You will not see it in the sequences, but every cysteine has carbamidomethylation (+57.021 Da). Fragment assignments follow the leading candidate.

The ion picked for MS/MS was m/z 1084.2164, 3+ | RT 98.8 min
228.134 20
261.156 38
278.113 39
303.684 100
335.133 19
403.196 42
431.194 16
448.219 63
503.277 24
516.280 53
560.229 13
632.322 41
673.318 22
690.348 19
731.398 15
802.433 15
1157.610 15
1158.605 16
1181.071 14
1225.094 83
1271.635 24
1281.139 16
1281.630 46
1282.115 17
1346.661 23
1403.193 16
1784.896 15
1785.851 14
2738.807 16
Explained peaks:
- 261.16: y2 +NK
- 503.28: y4 +EI
- 632.32: y5 +E
- 731.40: y6 +V
- 802.43: y7 +A
- 1157.61: y11
- 1271.64: y12 +N
- 1784.90: y17
- 1181.07: y23++
- 1281.14: y25++ +LS
- 448.22: b4
- 690.35: b6 +LE
- 1225.09: b24++
- 431.19: b4-NH3
- 673.32: b6-NH3
- 228.13: internal NL
- 278.11: internal YN
- 335.13: internal GYN
- 1158.61: y11 13C
- 1281.63: y25++ 13C
Shortlist: {"IGYNLELSGDVAAYGQAEKNGANLAVEEINK": 0.90}
PTMs: none; Chemical formula: C141H224N38O50; Calculated monoisotopic mass: 3249.6154 Da; Explained intensity: 66%; Bond coverage: 11 of 30; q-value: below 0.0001; Stretches of unproven order: I1-N4, L5-E6, L7-S8, G9-Y14, G15-K19, G21-L24, E28-I29, N30-K31

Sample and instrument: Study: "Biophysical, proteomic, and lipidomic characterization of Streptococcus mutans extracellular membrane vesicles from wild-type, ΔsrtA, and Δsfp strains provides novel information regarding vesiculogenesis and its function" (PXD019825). This sample is of Streptococcus mutans serotype C origin. Sample details: material: cytoplasmic membrane; medium: Terleckyj defined medium; genotype: wild type. Protein digestion was performed with trypsin. The mass spectrometer was Q Exactive HF.